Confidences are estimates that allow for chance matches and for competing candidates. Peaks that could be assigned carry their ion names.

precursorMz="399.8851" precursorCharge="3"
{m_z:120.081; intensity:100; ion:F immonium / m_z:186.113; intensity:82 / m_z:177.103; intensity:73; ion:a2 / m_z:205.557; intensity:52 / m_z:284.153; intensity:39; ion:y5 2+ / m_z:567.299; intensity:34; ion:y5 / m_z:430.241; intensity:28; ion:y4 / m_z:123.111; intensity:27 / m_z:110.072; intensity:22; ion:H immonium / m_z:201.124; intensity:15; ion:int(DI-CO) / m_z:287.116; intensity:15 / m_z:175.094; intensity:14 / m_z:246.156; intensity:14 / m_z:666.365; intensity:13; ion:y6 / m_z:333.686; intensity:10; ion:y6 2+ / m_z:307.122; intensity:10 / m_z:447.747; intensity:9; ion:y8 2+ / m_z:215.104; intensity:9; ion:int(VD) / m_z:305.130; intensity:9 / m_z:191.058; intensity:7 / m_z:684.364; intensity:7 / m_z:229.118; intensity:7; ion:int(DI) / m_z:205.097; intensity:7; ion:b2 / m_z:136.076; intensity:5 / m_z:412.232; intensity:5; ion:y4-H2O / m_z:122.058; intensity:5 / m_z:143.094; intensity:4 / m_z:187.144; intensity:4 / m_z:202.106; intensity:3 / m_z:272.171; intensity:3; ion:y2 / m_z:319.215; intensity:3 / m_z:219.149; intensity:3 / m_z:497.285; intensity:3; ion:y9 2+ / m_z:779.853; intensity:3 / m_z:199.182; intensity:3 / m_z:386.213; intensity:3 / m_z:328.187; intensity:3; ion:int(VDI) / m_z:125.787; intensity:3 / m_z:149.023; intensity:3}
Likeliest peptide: GFVDIVHGTPR (confidence 0.99)
Formula: C54H84N16O15 | Calculated monoisotopic mass: 1196.6302 Da | Precursor mass error: +2.7 ppm | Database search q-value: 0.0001 | From protein: HTH-type sugar sensing transcriptional regulator TrmBL1 (trmBL1, Q8U4G4) | Location: 59-69 | Measured neutral mass: 1196.633 Da | Order not fixed by the main ion series: G1-F2, D4-I5, G8-T9, P10-R11

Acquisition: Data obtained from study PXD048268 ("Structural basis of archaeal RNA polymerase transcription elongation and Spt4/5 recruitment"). The analysed material came from Pyrococcus furiosus. Recorded for this sample: material: His-tag affinity eluate from cell lysate; genotype: His-tagged rpoD (RNA polymerase subunit D); treatment: pulldown bait: His-tagged RNA polymerase; time: 12 hours growth; medium: half-strength SME with yeast extract, peptone, pyruvate; setting: 95 °C, anaerobic. The enzyme used for digestion was trypsin. Spectra were acquired on Q Exactive HF.